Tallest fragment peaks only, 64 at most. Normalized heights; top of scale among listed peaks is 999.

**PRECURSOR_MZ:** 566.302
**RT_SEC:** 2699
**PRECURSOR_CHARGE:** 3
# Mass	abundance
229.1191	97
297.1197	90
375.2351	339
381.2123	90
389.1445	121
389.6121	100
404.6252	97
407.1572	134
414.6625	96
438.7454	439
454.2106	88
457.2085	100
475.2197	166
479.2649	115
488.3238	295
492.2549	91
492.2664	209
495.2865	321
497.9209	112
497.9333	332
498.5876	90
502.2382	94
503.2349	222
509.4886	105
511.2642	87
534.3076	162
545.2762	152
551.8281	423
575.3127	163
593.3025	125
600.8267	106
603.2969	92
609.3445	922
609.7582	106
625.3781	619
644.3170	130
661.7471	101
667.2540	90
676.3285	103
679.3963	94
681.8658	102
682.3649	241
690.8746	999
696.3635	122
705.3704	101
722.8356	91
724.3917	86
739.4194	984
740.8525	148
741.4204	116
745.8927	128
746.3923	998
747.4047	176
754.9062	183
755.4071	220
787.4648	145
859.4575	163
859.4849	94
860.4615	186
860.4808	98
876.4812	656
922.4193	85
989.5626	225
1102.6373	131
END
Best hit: STQYDLLHNHLTVR (high)
Mods: none; Explained intensity: 64%; Backbone bonds with an ion: 10 of 13; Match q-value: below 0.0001; From protein: Synaptotagmin-17 (SYT17, Q9BSW7); Peptide ends: one end was not made by the enzyme; Residues the ladder does not order: S1-T2, T12-R14
Fragment assignments: DL internal = 229.1191, y3 = 375.2351, QYD internal = 407.1572, y7^2 = 438.7454, DLLH internal = 479.2649, y4 = 488.3238, y8^2 = 495.2865, y9^2 = 551.8281, y10-NH3^2 = 600.8267, y10^2 = 609.3445, y5 = 625.3781, y11-H2O^2 = 681.8658, y11-NH3^2 = 682.3649, y11^2 = 690.8746, y6 = 739.4194, y12-H2O^2 = 745.8927, y12-NH3^2 = 746.3923, y12^2 = 754.9062, y12^2+i = 755.4071, y7-NH3 = 859.4575, y7 = 876.4812, y8 = 989.5626, y9 = 1102.6373

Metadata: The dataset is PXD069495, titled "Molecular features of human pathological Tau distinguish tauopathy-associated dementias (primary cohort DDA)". Sample: Homo sapiens. Recorded for this sample: material: cerebral cortex; clinical group: chronic traumatic encephalopathy; extract: sarkosyl-insoluble fraction. Digest: trypsin. Acquisition was done on timsTOF Pro.